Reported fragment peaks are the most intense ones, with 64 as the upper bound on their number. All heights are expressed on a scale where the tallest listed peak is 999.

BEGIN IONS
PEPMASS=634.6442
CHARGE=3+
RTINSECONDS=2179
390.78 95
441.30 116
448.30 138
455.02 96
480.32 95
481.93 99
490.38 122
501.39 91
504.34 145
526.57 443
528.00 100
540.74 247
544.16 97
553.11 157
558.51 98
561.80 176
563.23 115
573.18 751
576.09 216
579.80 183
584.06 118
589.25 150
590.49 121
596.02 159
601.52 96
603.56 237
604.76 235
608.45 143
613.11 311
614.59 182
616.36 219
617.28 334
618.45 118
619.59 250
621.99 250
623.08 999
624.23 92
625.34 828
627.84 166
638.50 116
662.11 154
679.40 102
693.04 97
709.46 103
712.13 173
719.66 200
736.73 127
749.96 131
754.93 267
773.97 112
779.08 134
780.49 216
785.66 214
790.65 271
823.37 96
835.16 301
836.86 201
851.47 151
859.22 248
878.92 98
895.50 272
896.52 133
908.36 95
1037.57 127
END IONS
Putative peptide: APRPGEQDGVDYHFVSK, high, 99%
Molecular formula: C84H124N24O27; Calculated monoisotopic mass: 1900.9068 Da; Mass error: +2.1 ppm; Bonds covered: 10 of 16; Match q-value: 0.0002; Neutral mass: 1900.911 Da
Ion assignments: b9++ (455.02) | y4 (480.32) | b10++ (504.34) | y9++ (526.57) | b11++ (561.80) | y10++ (584.06) | b6 (608.45) | y5 (617.28) | y5 isotope (618.45) | y6 (780.49) | b14++ (785.66) | b15++ (835.16) | b8 (851.47) | y7 (895.50) | y7 isotope (896.52) | b9 (908.36)

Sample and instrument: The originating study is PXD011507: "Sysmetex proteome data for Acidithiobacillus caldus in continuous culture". Species sampled: Acidithiobacillus caldus. Recorded for this sample: strain: DSM 8584; genome: GCF_000175575.2; setting: axenic continuous culture, 38 °C; medium: Mackintosh basal salt medium with 5 mM potassium tetrathionate, pH 2.0. enzyme=trypsin. Measured on LTQ Orbitrap Elite (CID). Fragment m/z values are accurate only to about 0.5.